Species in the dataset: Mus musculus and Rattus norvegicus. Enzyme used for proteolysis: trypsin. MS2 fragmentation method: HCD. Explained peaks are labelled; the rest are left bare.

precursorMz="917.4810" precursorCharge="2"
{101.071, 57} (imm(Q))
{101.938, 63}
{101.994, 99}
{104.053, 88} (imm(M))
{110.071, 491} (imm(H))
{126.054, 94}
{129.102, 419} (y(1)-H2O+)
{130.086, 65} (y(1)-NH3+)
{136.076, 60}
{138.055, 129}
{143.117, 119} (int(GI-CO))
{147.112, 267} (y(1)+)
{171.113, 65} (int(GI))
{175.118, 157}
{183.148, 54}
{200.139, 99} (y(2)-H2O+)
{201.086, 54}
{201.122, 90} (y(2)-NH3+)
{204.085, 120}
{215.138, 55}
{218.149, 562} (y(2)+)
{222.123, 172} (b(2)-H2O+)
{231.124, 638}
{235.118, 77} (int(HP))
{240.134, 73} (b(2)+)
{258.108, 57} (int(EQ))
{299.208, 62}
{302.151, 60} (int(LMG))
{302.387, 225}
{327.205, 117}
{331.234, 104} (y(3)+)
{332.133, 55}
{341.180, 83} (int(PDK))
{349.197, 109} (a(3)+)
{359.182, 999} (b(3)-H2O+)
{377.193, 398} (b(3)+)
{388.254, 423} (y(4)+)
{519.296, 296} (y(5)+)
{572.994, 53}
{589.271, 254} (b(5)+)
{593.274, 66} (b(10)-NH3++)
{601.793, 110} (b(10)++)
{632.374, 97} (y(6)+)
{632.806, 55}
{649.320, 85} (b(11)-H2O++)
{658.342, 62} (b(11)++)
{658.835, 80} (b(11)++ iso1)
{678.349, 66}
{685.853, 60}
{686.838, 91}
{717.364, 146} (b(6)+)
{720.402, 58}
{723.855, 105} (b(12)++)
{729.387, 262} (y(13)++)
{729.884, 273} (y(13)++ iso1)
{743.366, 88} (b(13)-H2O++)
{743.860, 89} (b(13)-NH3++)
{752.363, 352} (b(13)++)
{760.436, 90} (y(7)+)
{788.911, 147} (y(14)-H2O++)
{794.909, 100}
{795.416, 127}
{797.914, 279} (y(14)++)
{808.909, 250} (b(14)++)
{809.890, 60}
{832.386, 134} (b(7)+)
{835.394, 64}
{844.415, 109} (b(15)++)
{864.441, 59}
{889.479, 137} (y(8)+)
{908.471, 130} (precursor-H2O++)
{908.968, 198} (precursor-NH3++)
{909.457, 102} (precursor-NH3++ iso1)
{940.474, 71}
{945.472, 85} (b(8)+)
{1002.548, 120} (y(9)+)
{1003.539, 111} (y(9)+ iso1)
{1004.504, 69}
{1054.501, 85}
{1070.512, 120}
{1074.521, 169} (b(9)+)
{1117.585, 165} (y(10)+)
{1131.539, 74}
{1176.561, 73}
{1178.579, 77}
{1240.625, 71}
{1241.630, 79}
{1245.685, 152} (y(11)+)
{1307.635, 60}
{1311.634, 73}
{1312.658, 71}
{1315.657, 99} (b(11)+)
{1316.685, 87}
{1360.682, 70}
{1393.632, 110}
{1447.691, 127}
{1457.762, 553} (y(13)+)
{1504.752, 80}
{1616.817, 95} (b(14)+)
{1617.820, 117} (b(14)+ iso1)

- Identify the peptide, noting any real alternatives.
  [Gln->pyro-Glu]-QKHPDKDLEQLMGIAK
Probability correct: 99%

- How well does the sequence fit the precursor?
  The error is +1.1 ppm, given a calculated m/z of 917.4800.

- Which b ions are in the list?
  b2, b3, b5, b6, b7, b8, b9, b10, b11, b12, b13, b14 and b15.